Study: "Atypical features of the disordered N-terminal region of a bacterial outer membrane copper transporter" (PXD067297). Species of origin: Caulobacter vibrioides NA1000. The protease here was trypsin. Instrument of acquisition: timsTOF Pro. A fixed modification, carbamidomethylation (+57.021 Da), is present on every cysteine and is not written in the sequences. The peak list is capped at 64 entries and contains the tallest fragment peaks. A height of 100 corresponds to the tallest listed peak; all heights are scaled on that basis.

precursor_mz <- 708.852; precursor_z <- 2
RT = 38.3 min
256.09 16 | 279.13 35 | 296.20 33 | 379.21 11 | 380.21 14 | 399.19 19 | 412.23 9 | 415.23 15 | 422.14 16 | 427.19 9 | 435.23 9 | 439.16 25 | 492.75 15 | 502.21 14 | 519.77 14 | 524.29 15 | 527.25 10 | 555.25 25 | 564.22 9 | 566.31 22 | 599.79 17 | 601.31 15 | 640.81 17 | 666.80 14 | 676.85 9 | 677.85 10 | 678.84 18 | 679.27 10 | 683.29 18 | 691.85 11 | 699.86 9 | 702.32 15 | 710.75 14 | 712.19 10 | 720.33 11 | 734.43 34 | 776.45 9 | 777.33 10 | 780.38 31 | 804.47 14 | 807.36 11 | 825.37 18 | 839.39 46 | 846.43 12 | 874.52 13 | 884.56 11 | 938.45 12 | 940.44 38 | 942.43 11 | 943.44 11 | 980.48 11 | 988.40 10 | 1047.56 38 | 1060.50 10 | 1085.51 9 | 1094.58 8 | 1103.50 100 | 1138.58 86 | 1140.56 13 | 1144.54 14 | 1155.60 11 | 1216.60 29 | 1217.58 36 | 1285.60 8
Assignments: 279.13 y2, 296.20 b3-H2O, 439.16 y3, 502.21 internal-PFCP, 599.79 y9-H2O++, 683.29 y5, 699.86 precursor-H2O++, 734.43 b6, 839.39 y6, 940.44 y7, 1085.51 y8-H2O, 1103.50 y8, 1138.58 b9, 1216.60 y9
Candidate: VTIYTRPFCPY
Probability: 99%
Modified residues: only the fixed ones; Chemical formula: C67H97N15O17S; Calculated monoisotopic mass: 1415.6908 Da; Share of listed intensity explained: 41%; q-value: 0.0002; Protein: Glutaredoxin (CCNA_00872, A0A0H3C4T7); Measured neutral mass: 1415.689 Da; Peptide ends: one end was not made by the enzyme; Order not fixed by the main ion series: V1-T2, P7-F8, P10-Y11